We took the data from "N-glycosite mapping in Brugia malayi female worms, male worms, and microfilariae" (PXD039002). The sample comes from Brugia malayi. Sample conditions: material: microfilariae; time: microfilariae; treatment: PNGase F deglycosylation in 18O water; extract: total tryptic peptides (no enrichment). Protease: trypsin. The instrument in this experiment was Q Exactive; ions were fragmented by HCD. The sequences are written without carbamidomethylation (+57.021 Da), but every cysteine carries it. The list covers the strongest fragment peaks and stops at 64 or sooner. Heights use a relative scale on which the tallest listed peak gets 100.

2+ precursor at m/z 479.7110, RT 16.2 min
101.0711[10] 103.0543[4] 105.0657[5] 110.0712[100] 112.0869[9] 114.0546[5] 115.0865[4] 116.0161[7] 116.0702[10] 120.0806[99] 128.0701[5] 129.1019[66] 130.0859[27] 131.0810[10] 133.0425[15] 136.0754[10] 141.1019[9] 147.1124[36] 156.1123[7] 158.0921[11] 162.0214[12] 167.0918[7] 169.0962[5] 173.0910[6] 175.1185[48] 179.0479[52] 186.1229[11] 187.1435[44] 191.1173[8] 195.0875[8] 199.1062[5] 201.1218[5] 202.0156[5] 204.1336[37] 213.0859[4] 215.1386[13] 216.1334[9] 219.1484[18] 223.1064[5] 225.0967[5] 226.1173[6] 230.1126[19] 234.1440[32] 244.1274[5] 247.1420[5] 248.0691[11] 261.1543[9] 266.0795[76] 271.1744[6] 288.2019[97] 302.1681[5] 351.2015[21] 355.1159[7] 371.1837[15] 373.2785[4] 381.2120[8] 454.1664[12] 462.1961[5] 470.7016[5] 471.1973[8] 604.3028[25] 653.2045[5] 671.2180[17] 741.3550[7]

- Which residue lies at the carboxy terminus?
  The residue is arginine (R).

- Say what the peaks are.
  110.0712 -> imm(H) | 112.0869 -> imm(R-NH3) | 133.0425 -> a1 | 158.0921 -> y1-NH3 | 175.1185 -> y1 | 271.1744 -> y2-NH3 | 288.2019 -> y2 | 355.1159 -> b3 | 371.1837 -> y6++ | 454.1664 -> HSND internal | 470.7016 -> parent-H2O++ | 471.1973 -> parent-NH3++ | 604.3028 -> y5 | 653.2045 -> b6-H2O | 671.2180 -> b6 | 741.3550 -> y6

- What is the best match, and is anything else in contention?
  #1 CGHSNDLR (strong, 95%)

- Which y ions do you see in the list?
  y1, y2, y5 and y6.